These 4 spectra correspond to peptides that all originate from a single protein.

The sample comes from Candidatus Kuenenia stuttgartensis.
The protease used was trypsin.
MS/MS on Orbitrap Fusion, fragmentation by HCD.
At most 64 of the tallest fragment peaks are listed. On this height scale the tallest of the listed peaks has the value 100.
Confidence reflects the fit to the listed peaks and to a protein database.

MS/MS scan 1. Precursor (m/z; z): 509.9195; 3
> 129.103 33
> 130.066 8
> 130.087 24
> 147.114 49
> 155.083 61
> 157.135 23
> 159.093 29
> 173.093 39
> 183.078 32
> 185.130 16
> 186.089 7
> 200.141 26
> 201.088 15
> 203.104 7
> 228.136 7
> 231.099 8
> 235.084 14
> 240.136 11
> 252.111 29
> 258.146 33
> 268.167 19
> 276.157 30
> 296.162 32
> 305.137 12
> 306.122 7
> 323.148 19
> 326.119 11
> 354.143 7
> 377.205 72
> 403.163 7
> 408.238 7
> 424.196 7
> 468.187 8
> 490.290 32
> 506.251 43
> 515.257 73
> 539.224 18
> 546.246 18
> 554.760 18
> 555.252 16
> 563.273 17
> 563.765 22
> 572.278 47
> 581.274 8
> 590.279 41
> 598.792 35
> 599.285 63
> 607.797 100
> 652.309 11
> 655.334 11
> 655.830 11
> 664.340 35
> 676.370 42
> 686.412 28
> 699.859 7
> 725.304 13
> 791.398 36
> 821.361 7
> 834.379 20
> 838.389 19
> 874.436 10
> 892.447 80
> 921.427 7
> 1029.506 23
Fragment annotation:
ion	m/z
y1 +K	147.114
y2 +E	276.157
y3 +T	377.205
y4 +L	490.290
y5 +W	676.370
y6 +D	791.398
y7 +T	892.447
y8 +H	1029.506
y8²⁺	515.257
y9²⁺ +N	572.278
y10²⁺ +A	607.797
y11²⁺ +L	664.340
y12²⁺ +A	699.859
b2 +EA	201.088
y1-H2O	129.103
y1-NH3	130.087
y2-H2O	258.146
y7-H2O	874.436
y8-H2O²⁺	506.251
y9-H2O²⁺	563.273
y9-NH3²⁺	563.765
y10-H2O²⁺	598.792
y10-NH3²⁺	599.285
y11-H2O²⁺	655.334
y11-NH3²⁺	655.830
b2-H2O	183.078
b3-H2O	296.162
b8-H2O	834.379
a2	173.093
int. AL-CO	157.135
int. AL	185.130
int. AN	186.089
int. TE-CO	203.104
int. TE	231.099
int. NH	252.111
int. ANH	323.148
int. HTD	354.143
int. TDW	403.163
int. ANHT	424.196
int. NHTD	468.187
imm(W)	159.093
Putative IDs:
- EALANHTDWLTEK, 99%

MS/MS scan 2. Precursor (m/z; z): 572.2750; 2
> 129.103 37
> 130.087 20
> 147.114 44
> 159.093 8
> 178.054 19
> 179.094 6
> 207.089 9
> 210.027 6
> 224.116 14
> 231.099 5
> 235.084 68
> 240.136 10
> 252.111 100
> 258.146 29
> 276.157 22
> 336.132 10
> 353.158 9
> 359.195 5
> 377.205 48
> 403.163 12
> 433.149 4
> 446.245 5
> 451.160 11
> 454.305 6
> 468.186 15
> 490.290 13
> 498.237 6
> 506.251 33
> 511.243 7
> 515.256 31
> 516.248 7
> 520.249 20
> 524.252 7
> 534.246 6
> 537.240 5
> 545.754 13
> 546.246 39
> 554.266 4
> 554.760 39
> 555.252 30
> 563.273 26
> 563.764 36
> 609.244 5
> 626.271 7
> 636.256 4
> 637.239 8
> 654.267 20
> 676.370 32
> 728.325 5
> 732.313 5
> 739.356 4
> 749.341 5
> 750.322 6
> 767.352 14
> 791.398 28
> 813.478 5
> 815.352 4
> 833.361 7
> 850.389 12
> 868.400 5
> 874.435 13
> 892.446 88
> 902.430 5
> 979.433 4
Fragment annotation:
ion	m/z
y1 +K	147.114
y2 +E	276.157
y3 +T	377.205
y4 +L	490.290
y5 +W	676.370
y6 +D	791.398
y7 +T	892.446
y8²⁺ +H	515.256
b2 +NH	252.111
b3 +T	353.158
b4 +D	468.186
b5 +W	654.267
b6 +L	767.352
b7 +T	868.400
y1-H2O	129.103
y1-NH3	130.087
y2-H2O	258.146
y3-H2O	359.195
y7-H2O	874.435
y8-H2O²⁺	506.251
b2-NH3	235.084
b3-NH3	336.132
b4-NH3	451.160
b5-H2O	636.256
b5-NH3	637.239
b6-H2O	749.341
b6-NH3	750.322
b7-H2O	850.389
b8-H2O	979.433
a2	224.116
a5	626.271
a6	739.356
parent-H2O²⁺	563.273
parent-NH3²⁺	563.764
int. TE	231.099
int. TDW	403.163
int. TDWL	516.248
imm(W)	159.093
Putative IDs:
- NHTDWLTEK, 99%

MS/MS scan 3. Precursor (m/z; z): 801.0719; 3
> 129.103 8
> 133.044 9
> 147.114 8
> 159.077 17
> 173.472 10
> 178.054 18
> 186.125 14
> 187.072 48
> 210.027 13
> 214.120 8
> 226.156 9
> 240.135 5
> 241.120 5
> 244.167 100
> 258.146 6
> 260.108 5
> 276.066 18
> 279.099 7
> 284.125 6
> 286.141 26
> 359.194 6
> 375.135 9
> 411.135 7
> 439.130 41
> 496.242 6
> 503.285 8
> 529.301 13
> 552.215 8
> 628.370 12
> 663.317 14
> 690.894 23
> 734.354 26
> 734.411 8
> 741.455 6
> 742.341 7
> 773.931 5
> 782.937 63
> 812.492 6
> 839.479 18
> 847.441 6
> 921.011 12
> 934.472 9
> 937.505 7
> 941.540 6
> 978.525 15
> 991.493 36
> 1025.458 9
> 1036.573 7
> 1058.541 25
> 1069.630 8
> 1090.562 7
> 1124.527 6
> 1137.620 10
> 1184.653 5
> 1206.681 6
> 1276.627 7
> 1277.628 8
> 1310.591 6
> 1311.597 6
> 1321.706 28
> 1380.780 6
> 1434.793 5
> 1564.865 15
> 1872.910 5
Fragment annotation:
ion	m/z
y1 +K	147.114
y2 +P	244.167
y3 +D	359.194
y5 +GI	529.301
y6 +V	628.370
y7 +I	741.455
y8 +A	812.492
y9 +E	941.540
y10 +K	1069.630
y11 +D	1184.653
y13 +PV	1380.780
y13²⁺	690.894
y14²⁺ +S	734.411
y15 +P	1564.865
y15²⁺	782.937
y16²⁺ +L	839.479
y17²⁺ +Y	921.011
y18²⁺ +D	978.525
y19²⁺ +C[Carbamidomethyl]	1058.541
b2 +DA	187.072
b3 +V	286.141
b17	1872.910
y1-H2O	129.103
y2-H2O	226.156
y15-H2O²⁺	773.931
a2	159.077
a3	258.146
int. VC[Carbamidomethyl]	260.108
int. C[Carbamidomethyl]D	276.066
int. DY	279.099
int. VC[Carbamidomethyl]D	375.135
int. C[Carbamidomethyl]DY	439.130
int. PSPVD	496.242
int. C[Carbamidomethyl]DYL	552.215
imm(C(cam))	133.044
Putative IDs:
- DAVC[Carbamidomethyl]DYLPSPVDKEAIVGIDPK, 99%

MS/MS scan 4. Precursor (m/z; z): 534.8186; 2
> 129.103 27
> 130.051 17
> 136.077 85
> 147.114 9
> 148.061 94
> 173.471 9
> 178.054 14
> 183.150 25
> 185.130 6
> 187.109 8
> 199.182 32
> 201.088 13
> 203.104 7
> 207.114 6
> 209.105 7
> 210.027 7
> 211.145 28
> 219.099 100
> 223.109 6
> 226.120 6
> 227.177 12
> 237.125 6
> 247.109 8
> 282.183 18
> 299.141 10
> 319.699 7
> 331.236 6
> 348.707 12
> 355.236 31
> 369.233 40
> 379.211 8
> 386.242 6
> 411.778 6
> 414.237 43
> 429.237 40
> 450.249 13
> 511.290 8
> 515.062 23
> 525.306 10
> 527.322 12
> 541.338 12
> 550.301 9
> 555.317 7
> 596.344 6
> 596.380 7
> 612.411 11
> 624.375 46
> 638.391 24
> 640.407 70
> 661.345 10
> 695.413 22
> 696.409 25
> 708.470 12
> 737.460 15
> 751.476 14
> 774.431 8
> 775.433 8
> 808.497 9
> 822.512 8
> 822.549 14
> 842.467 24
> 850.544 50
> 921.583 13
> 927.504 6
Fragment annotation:
ion	m/z
y1 +E	148.061
y2 +A	219.099
y4 +PL	429.237
y8	842.467
b2 +II	227.177
b5 +KGE	541.338
b6 +V	640.407
b7 +P	737.460
b7²⁺	369.233
b8 +L	850.544
b9 +A	921.583
y1-H2O	130.051
y2-H2O	201.088
a2	199.182
a6	612.411
a8	822.549
int. PL-CO	183.150
int. LA	185.130
int. PL	211.145
int. PLA	282.183
int. KGEV	414.237
Putative IDs:
- IIKGEVPLAE, 99%

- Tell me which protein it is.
  Elongation factor G (fusA, Q1Q141, Kuenenia stuttgartiensis).

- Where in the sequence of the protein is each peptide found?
  EALANHTDWLTEK (215-227), NHTDWLTEK (219-227), DAVCDYLPSPVDKEAIVGIDPK (271-292), IIKGEVPLAE (639-648).

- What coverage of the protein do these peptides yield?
  7% of the protein: 45 of 685 residues.